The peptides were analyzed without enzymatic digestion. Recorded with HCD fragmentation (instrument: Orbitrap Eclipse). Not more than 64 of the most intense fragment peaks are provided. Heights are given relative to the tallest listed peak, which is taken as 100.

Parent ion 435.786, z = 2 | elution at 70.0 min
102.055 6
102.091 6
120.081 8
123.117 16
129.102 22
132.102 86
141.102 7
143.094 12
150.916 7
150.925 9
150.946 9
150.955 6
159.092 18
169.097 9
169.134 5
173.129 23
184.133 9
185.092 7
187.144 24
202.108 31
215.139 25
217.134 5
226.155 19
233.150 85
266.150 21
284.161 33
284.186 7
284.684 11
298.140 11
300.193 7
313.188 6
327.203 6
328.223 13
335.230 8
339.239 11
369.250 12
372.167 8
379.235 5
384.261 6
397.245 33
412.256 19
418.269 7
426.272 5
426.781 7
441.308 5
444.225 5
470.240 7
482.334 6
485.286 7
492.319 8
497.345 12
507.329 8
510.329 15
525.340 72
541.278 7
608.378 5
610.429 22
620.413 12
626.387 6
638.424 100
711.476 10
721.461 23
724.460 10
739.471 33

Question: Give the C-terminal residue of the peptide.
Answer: Leucine or isoleucine (L/I).

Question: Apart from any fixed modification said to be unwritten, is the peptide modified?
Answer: None to report.

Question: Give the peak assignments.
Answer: 132.102 y1 +L, 233.150 y2 +T, 226.155 b2 +KP, 313.188 b3 +S, 412.256 b4 +V, 525.340 b5 +L, 638.424 b6 +L, 739.471 b7 +T, 215.139 y2-H2O, 328.223 y3-H2O, 441.308 y4-H2O, 724.460 y7-H2O, 507.329 b5-H2O, 620.413 b6-H2O, 721.461 b7-H2O, 384.261 a4, 497.345 a5, 610.429 a6, 711.476 a7, 426.781 precursor-H2O++, 185.092 PS internal, 266.150 PSV-H2O internal, 284.161 PSV internal, 300.193 SVL internal, 397.245 PSVL internal, 510.329 PSVLL internal

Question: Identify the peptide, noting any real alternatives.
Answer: KPSVLLTL
Estimated confidence: confident

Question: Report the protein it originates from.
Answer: Xaa-Pro dipeptidase (PEPD, P12955), residues 140 to 147.

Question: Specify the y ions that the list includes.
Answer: y1 and y2.